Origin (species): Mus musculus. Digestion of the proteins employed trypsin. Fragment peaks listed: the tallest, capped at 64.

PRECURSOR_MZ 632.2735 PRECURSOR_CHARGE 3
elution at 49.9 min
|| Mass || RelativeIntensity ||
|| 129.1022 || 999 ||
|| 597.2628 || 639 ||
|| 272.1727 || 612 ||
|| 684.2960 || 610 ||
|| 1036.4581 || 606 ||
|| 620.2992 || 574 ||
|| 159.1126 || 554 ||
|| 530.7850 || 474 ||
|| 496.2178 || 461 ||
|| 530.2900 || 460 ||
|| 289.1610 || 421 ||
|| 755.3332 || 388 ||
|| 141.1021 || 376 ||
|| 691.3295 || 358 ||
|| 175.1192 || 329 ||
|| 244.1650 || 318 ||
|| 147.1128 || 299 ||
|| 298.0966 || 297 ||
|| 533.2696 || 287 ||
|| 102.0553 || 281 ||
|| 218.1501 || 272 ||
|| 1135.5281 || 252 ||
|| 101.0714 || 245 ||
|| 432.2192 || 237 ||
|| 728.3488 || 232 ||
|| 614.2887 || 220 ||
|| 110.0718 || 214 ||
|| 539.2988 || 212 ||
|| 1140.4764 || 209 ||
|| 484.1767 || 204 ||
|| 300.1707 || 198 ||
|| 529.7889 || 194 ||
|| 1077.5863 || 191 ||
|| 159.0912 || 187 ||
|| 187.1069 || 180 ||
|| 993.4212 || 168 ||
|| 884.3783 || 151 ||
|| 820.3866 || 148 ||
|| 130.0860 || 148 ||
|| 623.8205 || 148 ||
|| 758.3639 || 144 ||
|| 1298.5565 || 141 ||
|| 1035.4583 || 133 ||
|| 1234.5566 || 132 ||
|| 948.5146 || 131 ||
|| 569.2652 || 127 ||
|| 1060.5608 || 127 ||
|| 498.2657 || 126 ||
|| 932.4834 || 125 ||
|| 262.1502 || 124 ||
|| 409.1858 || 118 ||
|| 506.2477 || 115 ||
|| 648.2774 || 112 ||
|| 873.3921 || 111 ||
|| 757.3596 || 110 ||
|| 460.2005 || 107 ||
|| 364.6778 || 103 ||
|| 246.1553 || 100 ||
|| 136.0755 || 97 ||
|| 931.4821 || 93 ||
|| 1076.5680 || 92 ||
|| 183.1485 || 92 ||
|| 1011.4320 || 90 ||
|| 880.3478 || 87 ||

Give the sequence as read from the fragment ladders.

Neutral precursor mass: 1893.799 Da, from m/z 632.2735 at charge 3+.

y series, C-terminal residue first, counted from water plus a proton (19.018):
y1 175.1192: +156.1014 = R
y2 262.1502: +87.0310 = S
y3 409.1858: +147.0356 = M(+15.99)
y4 496.2178: +87.0320 = S
y6 684.2960: +188.0782 = a gap, perhaps G + M, or S + T
y7 755.3332: +71.0372 = A
y8 884.3783: +129.0451 = E
The gap from the last y ion to the whole peptide (MH+) is 1010.43, which corresponds to a gap (residues unknown)

b ions in order from the N-terminus, measured from a proton (1.007):
b2 300.1707: +299.1634 = a gap, perhaps L/I + W
b3 460.2005: +160.0298 = C(+57.02)
b4 597.2628: +137.0623 = H
b? 1011.4320: +414.1692 = a gap (residues unknown)
b? 1140.4764: +129.0444 = E
b? 1298.5565: +158.0801 = a gap, perhaps A + S, or G + T

Joining the ladders at b 1298.5565 and y 684.2960: 87.04 = S
Joining the ladders at b 1298.5565 and y 496.2178: 101.04 = T

Combined: [gap 299.1634]C[+57.0215]H[gap 414.1692]EASTSM[+15.9949]SR. These steps give only the mass of each gap.

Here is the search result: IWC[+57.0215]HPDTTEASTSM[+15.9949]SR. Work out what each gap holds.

The gap of 299.1634 is IW, calculated 299.163.
The gap of 414.1692 is PDTT, calculated 414.175.
Total: 1893.799 Da calculated, 1893.799 Da from the precursor.

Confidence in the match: confident, 99%
Matched peaks: 102.06 [imm(E)]; 110.07 [imm(H)]; 159.09 [imm(W)]; 175.12 [y1]; 262.15 [y2]; 272.17 [a2]; 300.17 [b2]; 409.19 [y3]; 432.22 [y4-CH4SO]; 460.20 [b3]; 484.18 [internal-WC[+57.0215]H]; 496.22 [y4]; 533.27 [y5-CH4SO]; 569.27 [a4]; 597.26 [b4]; 620.30 [y6-CH4SO]; 684.30 [y6]; 755.33 [y7]; 884.38 [y8]; 993.42 [b8-H2O]; 1011.43 [b8]; 1140.48 [b9]; 1234.56 [y12-CH4SO]; 1298.56 [b11]